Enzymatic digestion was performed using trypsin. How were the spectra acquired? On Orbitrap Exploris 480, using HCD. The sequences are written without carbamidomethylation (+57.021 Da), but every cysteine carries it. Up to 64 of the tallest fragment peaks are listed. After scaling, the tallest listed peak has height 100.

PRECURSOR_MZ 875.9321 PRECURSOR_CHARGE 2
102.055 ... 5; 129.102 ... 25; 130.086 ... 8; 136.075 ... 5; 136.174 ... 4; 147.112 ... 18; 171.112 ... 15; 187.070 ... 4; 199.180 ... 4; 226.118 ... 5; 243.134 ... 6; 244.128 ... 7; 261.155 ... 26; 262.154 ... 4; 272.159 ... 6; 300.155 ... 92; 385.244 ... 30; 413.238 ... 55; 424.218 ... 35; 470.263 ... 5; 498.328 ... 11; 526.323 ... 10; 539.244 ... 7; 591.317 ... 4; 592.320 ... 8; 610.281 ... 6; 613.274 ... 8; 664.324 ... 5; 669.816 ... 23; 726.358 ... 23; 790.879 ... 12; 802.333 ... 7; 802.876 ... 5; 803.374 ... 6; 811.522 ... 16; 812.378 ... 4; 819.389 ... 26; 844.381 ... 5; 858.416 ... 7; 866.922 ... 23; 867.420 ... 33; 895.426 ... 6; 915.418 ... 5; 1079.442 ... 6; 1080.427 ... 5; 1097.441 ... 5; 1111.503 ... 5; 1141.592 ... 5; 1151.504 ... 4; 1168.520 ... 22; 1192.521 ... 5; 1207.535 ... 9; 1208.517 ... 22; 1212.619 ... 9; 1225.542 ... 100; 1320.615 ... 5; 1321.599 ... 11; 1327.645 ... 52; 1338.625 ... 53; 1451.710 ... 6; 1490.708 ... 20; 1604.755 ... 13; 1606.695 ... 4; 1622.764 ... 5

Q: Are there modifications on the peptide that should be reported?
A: No modifications to list.

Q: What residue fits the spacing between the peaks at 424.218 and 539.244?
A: Between the peaks lies a gap of 115.026, matching aspartate (D), for which the residue mass is 115.027.

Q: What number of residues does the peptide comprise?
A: Peptide length = 16 residues.

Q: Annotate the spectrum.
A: 147.112: y(1) +K; 261.155: y(2) +N; 424.218: y(3) +Y; 539.244: y(4) +D; 610.281: y(5) +A; 895.426: y(7) +RE; 1111.503: y(9) +SE; 1168.520: y(10) +G; 1225.542: y(11) +G; 613.274: y(11)²⁺; 1338.625: y(12) +I; 669.816: y(12)²⁺; 1451.710: y(13) +I; 726.358: y(13)²⁺; 790.879: y(14)²⁺ +E; 819.389: y(15)²⁺ +G; 171.112: b(2) +IG; 300.155: b(3) +E; 413.238: b(4) +I; 526.323: b(5) +I; 1141.592: b(11); 1212.619: b(12) +A; 1327.645: b(13) +D; 664.324: b(13)²⁺; 1490.708: b(14) +Y; 1604.755: b(15) +N; 802.876: b(15)²⁺; 129.102: y(1)-H2O; 130.086: y(1)-NH3; 244.128: y(2)-NH3; 1151.504: y(10)-NH3; 1207.535: y(11)-H2O; 1208.517: y(11)-NH3; 1320.615: y(12)-H2O; 1321.599: y(12)-NH3; 272.159: a(3); 385.244: a(4); 498.328: a(5); 866.922: precursor-H2O²⁺; 867.420: precursor-NH3²⁺; 187.070: int. GE; 243.134: int. EI; 102.055: immonium E; 136.075: immonium Y; 803.374: b(15)²⁺ 13C

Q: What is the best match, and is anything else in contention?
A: IGEIIGGSEREADYNK (0.99)